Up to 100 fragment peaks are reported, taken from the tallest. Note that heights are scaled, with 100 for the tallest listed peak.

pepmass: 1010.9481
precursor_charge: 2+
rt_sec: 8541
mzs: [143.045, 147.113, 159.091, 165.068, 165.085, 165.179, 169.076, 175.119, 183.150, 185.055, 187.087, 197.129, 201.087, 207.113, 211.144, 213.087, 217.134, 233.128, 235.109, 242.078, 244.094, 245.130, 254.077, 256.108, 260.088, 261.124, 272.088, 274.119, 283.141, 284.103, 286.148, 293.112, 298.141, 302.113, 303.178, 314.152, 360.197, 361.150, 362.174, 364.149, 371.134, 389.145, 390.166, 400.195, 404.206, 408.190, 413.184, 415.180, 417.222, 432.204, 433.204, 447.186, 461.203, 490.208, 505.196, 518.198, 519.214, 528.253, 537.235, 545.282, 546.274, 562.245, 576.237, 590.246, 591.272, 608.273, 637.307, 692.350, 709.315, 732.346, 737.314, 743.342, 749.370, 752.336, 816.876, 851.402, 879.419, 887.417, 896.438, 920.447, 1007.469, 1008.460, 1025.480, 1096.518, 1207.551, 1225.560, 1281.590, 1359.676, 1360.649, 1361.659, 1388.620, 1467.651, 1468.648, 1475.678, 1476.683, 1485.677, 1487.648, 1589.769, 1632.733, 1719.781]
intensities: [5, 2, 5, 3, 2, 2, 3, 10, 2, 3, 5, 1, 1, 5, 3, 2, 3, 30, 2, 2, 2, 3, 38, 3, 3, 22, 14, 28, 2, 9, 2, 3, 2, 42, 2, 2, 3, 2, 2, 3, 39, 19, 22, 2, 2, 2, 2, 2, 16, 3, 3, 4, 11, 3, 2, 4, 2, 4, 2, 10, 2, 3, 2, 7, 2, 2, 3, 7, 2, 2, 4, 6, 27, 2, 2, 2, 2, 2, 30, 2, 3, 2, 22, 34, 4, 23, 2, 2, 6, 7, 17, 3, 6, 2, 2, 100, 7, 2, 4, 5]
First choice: DWSFPYEAEFGFQGGQR
Reliability: 99%
PTMs: none
Calculated mass: 2019.8751 Da
Matched intensity: 78%
Bond coverage: 15 of 16
From protein: GB1/RHD3-type G domain-containing protein (atln-1, Q9BMU4)
Precursor neutral mass: 2019.882 Da
Residues whose order the peaks leave open: D1-W2
Fragment ions: 175.119 y1 | 303.178 y2 | 360.197 y3 | 417.222 y4 | 545.282 y5 | 692.350 y6 | 749.370 y7 | 896.438 y8 | 1025.480 y9 | 1096.518 y10 | 1225.560 y11 | 1388.620 y12 | 1485.677 y13 | 743.342 y13(2+) | 1632.733 y14 | 816.876 y14(2+) | 1719.781 y15 | 302.113 b2 | 389.145 b3 | 286.148 y2-17 | 400.195 y4-17 | 528.253 y5-17 | 732.346 y7-17 | 879.419 y8-17 | 1007.469 y9-18 | 1008.460 y9-17 | 1207.551 y11-18 | 1468.648 y13-17 | 284.103 b2-18 | 371.134 b3-18 | 518.198 b4-18 | 274.119 a2 | 361.150 a3 | 201.087 int. EA | 207.113 int. SF-28 | 217.134 int. FP-28 | 233.128 int. PY-28 | 235.109 int. SF | 245.130 int. FP | 261.124 int. PY | 293.112 int. YE | 364.149 int. YEA | 390.166 int. PYE | 408.190 int. FPY | 461.203 int. PYEA | 537.235 int. FPYE | 590.246 int. PYEAE | 737.314 int. PYEAEF | 159.091 immonium W

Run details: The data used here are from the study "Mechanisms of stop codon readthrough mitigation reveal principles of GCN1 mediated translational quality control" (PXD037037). Species listed for the study: Caenorhabditis elegans and Homo sapiens. Digest: trypsin. Fragmentation by HCD; spectra measured on Q Exactive HF.